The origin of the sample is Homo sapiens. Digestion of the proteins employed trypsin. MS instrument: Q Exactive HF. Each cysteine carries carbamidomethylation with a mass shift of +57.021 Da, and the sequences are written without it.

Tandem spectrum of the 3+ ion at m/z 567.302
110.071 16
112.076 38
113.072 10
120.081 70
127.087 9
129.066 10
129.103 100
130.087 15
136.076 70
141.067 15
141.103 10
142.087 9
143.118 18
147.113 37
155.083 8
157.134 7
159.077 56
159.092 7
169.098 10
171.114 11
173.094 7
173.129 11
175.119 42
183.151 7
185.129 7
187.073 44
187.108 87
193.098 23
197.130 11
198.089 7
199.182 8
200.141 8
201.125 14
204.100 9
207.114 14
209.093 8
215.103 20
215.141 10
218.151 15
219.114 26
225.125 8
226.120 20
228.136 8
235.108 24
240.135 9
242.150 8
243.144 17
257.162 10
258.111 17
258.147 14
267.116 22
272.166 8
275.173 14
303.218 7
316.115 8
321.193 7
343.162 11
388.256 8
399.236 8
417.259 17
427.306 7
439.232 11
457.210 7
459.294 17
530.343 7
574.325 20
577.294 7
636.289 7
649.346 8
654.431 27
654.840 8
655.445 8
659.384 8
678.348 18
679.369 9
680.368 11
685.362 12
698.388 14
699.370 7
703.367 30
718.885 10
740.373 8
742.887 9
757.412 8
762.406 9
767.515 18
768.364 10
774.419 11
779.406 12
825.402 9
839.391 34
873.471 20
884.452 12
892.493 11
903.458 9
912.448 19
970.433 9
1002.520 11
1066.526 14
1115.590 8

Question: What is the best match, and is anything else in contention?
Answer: DAK[+27.9949]NKLEGLEDALQK
Confidence: 90%

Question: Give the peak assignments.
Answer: 129.103 = y1-H2O+; 130.087 = y1-NH3+; 147.113 = y1+; 159.077 = a2+; 187.073 = b2+; 257.162 = y2-H2O+; 258.147 = y2-NH3+; 275.173 = y2+; 316.115 = int. EDA; 343.162 = b3+; 388.256 = y3+; 399.236 = int. K[+27.9949]NK; 457.210 = b4+; 459.294 = y4+; 574.325 = y5+; 679.369 = y12++; 680.368 = b6-H2O+; 685.362 = y6-H2O+; 698.388 = b6+; 703.367 = y6+; 757.412 = y13++; 873.471 = y8+; 884.452 = b8+; 1002.520 = y9+; 1115.590 = y10+

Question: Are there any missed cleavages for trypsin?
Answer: Cleavage did not occur after K5; the total is 1.

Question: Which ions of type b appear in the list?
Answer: b2, b3, b4, b6 and b8.

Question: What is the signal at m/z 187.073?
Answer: At m/z 187.073 the ion is b2+, which denotes the first 2 residues (DA), charge 1+.